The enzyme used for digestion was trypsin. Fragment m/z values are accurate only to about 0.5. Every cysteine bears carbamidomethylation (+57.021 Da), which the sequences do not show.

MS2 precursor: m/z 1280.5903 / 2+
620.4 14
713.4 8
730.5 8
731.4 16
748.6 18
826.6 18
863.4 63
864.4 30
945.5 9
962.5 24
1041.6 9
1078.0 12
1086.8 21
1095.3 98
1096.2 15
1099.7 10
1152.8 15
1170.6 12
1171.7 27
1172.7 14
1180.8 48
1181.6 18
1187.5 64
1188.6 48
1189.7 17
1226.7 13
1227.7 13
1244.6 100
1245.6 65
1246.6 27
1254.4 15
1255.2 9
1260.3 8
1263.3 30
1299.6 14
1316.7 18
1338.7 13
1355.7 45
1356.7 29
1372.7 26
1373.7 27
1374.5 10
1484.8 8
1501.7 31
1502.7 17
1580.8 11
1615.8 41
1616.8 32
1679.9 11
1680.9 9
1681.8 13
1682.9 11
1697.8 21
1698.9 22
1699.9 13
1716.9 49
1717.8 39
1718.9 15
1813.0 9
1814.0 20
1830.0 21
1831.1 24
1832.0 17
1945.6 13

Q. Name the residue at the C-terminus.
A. That is lysine (K).

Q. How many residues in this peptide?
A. 23 residues long.

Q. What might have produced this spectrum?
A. TVGNPFDLTNEQGPQVDQEQTDK (99%)

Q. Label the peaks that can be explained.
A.
m/z 620.4: y5
m/z 713.4: b7-H2O
m/z 730.5: y6-H2O
m/z 731.4: b7
m/z 826.6: b8-H2O
m/z 863.4: y7
m/z 864.4: y7 M+1
m/z 945.5: b9
m/z 962.5: y8
m/z 1041.6: b10-H2O
m/z 1095.3: y19(2+)
m/z 1170.6: b11-H2O or y10-NH3
m/z 1171.7: b11-NH3 or y21-H2O(2+)
m/z 1180.8: y21(2+)
m/z 1187.5: y10
m/z 1244.6: y11
m/z 1245.6: y11 M+1
m/z 1299.6: b12-NH3
m/z 1316.7: b12
m/z 1355.7: b13-H2O or y12-NH3
m/z 1372.7: y12
m/z 1373.7: b13
m/z 1374.5: b13 M+1
m/z 1501.7: y13
m/z 1502.7: y13 M+1
m/z 1580.8: b15-H2O
m/z 1615.8: y14
m/z 1616.8: y14 M+1
m/z 1679.9: b16-H2O
m/z 1680.9: b16-H2O M+1
m/z 1697.8: b16
m/z 1698.9: b16 M+1
m/z 1716.9: y15
m/z 1717.8: y15 M+1
m/z 1830.0: y16
m/z 1831.1: y16 M+1

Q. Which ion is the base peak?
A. Ion: y11. m/z: 1244.6. Corresponds to the last 11 residues (GPQVDQEQTDK), charge 1+.